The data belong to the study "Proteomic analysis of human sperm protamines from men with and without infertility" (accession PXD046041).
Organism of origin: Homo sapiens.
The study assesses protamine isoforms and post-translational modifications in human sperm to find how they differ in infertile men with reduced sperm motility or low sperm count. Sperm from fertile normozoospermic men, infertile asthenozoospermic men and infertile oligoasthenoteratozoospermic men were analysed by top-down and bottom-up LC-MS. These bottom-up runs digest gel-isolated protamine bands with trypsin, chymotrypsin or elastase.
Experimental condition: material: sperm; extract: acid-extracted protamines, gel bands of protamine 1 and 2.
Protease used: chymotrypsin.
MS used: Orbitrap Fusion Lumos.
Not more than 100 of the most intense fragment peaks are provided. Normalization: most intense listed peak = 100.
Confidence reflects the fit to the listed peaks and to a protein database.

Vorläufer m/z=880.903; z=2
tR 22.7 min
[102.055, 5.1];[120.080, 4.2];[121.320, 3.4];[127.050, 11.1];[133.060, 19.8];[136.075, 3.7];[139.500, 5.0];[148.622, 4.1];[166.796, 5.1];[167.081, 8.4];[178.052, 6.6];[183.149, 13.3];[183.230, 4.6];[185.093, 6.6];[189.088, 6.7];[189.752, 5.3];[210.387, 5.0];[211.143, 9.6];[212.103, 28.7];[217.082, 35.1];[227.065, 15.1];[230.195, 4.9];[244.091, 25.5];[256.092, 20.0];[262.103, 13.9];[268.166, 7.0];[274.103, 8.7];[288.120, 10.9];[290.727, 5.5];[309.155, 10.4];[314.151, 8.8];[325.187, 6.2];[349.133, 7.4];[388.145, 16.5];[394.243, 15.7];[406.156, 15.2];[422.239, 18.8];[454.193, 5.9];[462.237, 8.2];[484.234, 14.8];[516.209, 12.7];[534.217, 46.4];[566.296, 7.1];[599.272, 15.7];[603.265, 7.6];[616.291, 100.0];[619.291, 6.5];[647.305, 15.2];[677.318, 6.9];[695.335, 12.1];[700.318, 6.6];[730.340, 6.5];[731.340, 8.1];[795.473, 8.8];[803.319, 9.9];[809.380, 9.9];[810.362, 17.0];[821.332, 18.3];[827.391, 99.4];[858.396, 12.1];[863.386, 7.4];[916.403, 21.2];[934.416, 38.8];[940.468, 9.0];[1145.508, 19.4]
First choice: TDAPSFSDIPNPIGSEN [0.99]
Molecular formula: C75H113N19O30; Calculated mass: 1759.7901 Da; Matched intensity: 77%; Protein: Alpha-S1-casein (CSN1S1, P02662); Position in protein: 189-205; Organism: Bos taurus; Observed mass: 1759.791 Da; Residues the ladder does not order: T1-D2, P4-D8, P12-I13
Marked peaks: y6 616.291, y8 827.391, int PSFSD 534.217, b9 934.416, b2 217.082, int PN 212.103, y2-H2O 244.091, b9-H2O 916.403, int GSE-H2O 256.092, y1 133.060, b11 1145.508, int IPNP 422.239, b8 821.332, y8-NH3 810.362, y4-H2O 388.145, y6-NH3 599.272, y4 406.156, int PSFSDI 647.305, y2 262.103, int IP-CO 183.149, b3 288.120, int PNP 309.155, b8-H2O 803.319, y8-H2O 809.380, int IP 211.143, y9 940.468, int GSE 274.103, int PS-H2O 167.081, y3 349.133, int PNPIGS 566.296, int PIG 268.166, a2 189.088, int PS 185.093, y7 730.340, int IPN 325.187, b5-H2O 454.193, immonium E 102.055, immonium F 120.080